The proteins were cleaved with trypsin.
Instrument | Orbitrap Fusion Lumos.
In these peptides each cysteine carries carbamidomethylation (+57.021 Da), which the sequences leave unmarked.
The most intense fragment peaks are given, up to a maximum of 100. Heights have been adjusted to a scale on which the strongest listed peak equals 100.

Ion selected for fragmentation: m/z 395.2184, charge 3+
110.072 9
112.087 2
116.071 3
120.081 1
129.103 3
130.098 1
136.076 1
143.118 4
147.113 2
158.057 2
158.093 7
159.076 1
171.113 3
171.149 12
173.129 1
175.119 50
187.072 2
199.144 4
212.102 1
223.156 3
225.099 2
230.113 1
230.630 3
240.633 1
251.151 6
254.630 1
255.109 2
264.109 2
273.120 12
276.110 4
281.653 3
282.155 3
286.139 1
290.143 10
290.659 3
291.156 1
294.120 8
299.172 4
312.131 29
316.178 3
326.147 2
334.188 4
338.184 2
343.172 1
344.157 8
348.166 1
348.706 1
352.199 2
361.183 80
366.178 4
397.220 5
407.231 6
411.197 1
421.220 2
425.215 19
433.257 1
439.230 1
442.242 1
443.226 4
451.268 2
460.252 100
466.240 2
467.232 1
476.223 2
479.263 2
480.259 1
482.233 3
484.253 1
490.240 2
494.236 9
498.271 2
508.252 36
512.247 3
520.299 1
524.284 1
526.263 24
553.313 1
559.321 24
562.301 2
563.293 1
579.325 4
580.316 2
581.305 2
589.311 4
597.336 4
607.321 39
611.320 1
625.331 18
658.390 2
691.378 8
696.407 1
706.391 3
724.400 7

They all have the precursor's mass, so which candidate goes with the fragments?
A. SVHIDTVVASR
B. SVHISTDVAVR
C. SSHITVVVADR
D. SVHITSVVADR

C

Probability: 99%
Ion assignments: 460.252 y4 | 361.183 y3 | 175.119 y1 | 607.321 b6-H2O | 508.252 b5-H2O | 312.131 b3 | 526.263 b5 | 559.321 y5 | 425.215 b4 | 625.331 b6 | 171.149 VV-CO internal | 273.120 y2-NH3 | 290.143 y2 | 110.072 H immonium | 344.157 y3-NH3 | 294.120 b3-H2O | 724.400 b7 | 158.093 y1-NH3 | 251.151 HI internal | 397.220 a4 | 597.336 a6 | 443.226 y4-NH3 | 334.188 HIT-H2O internal | 199.144 VV internal | 143.118 VA-CO internal | 230.630 y4++ | 223.156 HI-CO internal | 706.391 b7-H2O | 171.113 VA internal | 225.099 SH internal | 187.072 AD internal | 338.184 SHI internal | 352.199 HIT internal | 451.268 HITV internal | 112.087 R-NH3 immonium | 498.271 a5 | 658.390 y6 | 286.139 VAD internal | 696.407 a7 | 254.630 b5-H2O++ | 439.230 SHIT internal | 159.076 AD-CO internal | 442.242 y4-H2O | 343.172 y3-H2O